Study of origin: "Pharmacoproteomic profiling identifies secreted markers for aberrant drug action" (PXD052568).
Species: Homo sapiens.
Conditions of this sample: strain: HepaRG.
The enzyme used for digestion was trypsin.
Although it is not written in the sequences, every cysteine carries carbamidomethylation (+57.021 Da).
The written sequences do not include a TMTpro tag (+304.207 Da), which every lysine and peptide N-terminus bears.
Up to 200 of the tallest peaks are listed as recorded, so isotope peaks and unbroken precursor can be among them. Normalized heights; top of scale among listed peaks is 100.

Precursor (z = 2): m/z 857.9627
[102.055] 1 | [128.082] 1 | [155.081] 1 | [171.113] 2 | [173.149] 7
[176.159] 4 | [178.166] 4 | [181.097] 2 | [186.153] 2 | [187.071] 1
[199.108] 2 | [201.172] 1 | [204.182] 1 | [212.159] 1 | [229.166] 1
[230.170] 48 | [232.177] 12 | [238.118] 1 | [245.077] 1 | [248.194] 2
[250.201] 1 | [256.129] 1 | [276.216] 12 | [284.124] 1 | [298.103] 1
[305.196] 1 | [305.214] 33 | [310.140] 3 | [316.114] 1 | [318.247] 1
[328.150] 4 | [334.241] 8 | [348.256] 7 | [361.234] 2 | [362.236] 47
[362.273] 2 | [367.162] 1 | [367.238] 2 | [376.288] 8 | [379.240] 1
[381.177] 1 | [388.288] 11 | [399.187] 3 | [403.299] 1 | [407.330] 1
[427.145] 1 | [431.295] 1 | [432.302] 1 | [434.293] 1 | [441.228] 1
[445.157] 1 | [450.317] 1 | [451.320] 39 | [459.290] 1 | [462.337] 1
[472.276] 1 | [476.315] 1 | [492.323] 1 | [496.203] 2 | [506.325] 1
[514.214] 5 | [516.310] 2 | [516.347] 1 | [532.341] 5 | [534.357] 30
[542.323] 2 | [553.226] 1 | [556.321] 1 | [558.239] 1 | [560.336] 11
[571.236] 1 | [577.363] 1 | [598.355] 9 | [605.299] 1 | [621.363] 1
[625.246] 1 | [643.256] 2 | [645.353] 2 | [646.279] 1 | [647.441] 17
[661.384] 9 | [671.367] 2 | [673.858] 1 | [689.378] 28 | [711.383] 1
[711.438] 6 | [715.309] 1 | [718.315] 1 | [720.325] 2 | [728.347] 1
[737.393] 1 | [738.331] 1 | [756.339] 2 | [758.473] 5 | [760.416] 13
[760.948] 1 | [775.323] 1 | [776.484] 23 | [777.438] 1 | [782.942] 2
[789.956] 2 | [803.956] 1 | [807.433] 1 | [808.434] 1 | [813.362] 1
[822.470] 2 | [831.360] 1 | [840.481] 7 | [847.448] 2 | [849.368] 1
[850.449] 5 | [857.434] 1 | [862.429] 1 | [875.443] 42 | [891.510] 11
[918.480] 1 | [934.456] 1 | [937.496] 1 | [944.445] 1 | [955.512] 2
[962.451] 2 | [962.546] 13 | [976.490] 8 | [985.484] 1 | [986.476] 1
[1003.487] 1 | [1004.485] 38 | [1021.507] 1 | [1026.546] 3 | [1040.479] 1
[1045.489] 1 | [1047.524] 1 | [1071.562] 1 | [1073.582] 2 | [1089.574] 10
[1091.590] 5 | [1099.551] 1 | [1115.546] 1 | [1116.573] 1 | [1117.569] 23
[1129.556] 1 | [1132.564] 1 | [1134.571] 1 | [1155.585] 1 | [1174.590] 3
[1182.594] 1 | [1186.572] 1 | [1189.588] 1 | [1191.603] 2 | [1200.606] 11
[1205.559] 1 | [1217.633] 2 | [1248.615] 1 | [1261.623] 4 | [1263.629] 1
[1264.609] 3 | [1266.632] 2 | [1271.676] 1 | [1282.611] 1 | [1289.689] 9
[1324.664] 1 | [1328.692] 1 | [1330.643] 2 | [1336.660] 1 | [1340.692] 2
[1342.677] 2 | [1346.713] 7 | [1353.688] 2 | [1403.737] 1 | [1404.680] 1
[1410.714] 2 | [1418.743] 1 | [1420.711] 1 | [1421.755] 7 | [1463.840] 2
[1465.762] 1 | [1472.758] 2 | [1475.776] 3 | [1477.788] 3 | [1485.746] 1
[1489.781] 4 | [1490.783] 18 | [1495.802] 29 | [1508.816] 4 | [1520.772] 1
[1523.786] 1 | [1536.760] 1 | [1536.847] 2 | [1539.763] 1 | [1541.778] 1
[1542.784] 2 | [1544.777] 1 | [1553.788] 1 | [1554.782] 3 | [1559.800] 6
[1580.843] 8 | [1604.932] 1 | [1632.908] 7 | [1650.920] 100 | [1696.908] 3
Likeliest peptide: GPTEADELM(ox)K (confidence 99%)
Precursor mass error: +0.2 ppm
Cleavages seen: 9 of 9
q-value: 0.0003
Species: Homo sapiens
Residues whose order the peaks leave open: none
Peaks accounted for: imm(E) (102.055) | EAD-H2O internal (298.103) | intact tag (305.214) | PTE-H2O internal (310.140) | EAD internal (316.114) | PTE internal (328.150) | a1 (334.241) | b1 (362.236) | PTEA internal (399.187) | a2 (431.295) | y1-NH3 (434.293) | EADE internal (445.157) | y1 (451.320) | b2 (459.290) | PTEAD internal (514.214) | a3 (532.341) | y2-CH4SO (534.357) | b3-H2O (542.323) | b3 (560.336) | y2 (598.355) | PTEADE internal (643.256) | y3-CH4SO (647.441) | a4 (661.384) | b4-H2O (671.367) | b4 (689.378) | y3 (711.438) | b5 (760.416) | y4-CH4SO (776.484) | y4-H2O (822.470) | y4 (840.481) | a6 (847.448) | b6 (875.443) | y5-CH4SO (891.510) | y5-H2O (937.496) | y5 (955.512) | y6-CH4SO (962.546) | a7 (976.490) | b7-H2O (986.476) | b7 (1004.485) | y6 (1026.546) | a8 (1089.574) | y7-CH4SO (1091.590) | b8-H2O (1099.551) | b8 (1117.569) | y7 (1155.585) | b9-CH4SO (1200.606) | b9 (1264.609) | y9-CH4SO (1289.689) | y9-NH3 (1336.660) | y9 (1353.688)